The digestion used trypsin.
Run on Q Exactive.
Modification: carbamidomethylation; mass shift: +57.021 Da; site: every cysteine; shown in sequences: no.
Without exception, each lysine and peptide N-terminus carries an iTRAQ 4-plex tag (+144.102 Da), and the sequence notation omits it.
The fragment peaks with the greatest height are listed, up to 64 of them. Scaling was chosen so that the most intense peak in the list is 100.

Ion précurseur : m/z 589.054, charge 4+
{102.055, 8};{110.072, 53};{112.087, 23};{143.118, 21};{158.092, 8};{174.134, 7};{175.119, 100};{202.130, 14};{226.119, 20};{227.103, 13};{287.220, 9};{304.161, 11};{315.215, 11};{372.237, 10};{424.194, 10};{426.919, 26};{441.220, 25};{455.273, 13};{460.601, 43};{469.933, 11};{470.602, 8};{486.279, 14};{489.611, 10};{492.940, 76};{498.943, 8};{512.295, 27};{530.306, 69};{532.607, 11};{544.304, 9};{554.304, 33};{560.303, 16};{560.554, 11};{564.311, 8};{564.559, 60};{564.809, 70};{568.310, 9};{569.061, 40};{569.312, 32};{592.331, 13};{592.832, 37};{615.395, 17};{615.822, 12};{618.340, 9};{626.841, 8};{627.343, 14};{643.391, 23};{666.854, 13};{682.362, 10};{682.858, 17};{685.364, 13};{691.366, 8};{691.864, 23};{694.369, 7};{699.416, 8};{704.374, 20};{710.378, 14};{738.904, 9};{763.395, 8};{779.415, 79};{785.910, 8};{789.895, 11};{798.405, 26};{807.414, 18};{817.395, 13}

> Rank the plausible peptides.
GLGTGLPERPRES[+79.9663]PQLHER [0.99]

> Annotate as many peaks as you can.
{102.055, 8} imm E;{110.072, 53} imm H;{112.087, 23} imm R-NH3;{143.118, 21} ?;{158.092, 8} y1-NH3;{174.134, 7} a1;{175.119, 100} y1;{202.130, 14} b1;{226.119, 20} internal PQ;{227.103, 13} internal PE;{287.220, 9} a2;{304.161, 11} y2;{315.215, 11} b2;{372.237, 10} b3;{424.194, 10} y3-NH3;{426.919, 26} b11 3+;{441.220, 25} y3;{455.273, 13} b4-H2O;{460.601, 43} ?;{469.933, 11} b12 3+;{470.602, 8} ?;{486.279, 14} ?;{489.611, 10} ?;{492.940, 76} ?;{498.943, 8} ?;{512.295, 27} b5-H2O;{530.306, 69} b5;{532.607, 11} ?;{544.304, 9} ?;{554.304, 33} y4;{560.303, 16} ?;{560.554, 11} ?;{564.311, 8} ?;{564.559, 60} p-H3PO4 4+;{564.809, 70} p-H3PO4 4+ isotope;{568.310, 9} ?;{569.061, 40} ?;{569.312, 32} ?;{592.331, 13} ?;{592.832, 37} ?;{615.395, 17} a6;{615.822, 12} y10-H3PO4 2+;{618.340, 9} ?;{626.841, 8} ?;{627.343, 14} ?;{643.391, 23} b6;{666.854, 13} ?;{682.362, 10} y5;{682.858, 17} ?;{685.364, 13} ?;{691.366, 8} ?;{691.864, 23} ?;{694.369, 7} ?;{699.416, 8} ?;{704.374, 20} ?;{710.378, 14} ?;{738.904, 9} b13-H3PO4 2+;{763.395, 8} ?;{779.415, 79} y6;{785.910, 8} ?;{789.895, 11} ?;{798.405, 26} ?;{807.414, 18} ?;{817.395, 13} ?

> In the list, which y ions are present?
y1, y2, y3, y4, y5 and y6.

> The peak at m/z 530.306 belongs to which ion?
The signal at m/z 530.306 is annotated b5: the first 5 residues (GLGTG), charge 1+.